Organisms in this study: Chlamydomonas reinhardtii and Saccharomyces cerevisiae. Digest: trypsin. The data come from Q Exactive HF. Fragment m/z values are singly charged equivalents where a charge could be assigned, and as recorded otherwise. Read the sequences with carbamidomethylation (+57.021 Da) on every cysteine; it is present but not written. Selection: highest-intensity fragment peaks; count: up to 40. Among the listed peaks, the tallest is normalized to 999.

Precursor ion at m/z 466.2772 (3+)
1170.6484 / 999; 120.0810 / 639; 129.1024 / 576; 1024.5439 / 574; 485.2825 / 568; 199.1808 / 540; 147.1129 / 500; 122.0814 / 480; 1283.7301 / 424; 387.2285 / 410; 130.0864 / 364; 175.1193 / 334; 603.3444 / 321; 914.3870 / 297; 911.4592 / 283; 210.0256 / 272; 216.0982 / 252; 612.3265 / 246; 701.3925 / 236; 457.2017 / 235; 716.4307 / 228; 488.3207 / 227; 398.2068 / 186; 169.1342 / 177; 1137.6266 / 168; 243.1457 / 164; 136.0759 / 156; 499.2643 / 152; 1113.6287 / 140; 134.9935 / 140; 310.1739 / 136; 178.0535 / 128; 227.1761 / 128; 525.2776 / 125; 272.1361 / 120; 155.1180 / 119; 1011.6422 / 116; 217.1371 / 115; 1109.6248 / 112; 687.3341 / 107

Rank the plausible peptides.
1. LLGPKDERDLIK [99%]

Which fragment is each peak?
129.1024 -> y1-H2O, 130.0864 -> y1-NH3, 147.1129 -> y1, 199.1808 -> a2, 227.1761 -> b2, 387.2285 -> y6^2, 398.2068 -> int. GPKD, 1024.5439 -> b9, 1109.6248 -> a10, 1113.6287 -> y9, 1137.6266 -> b10, 1170.6484 -> y10, 1283.7301 -> y11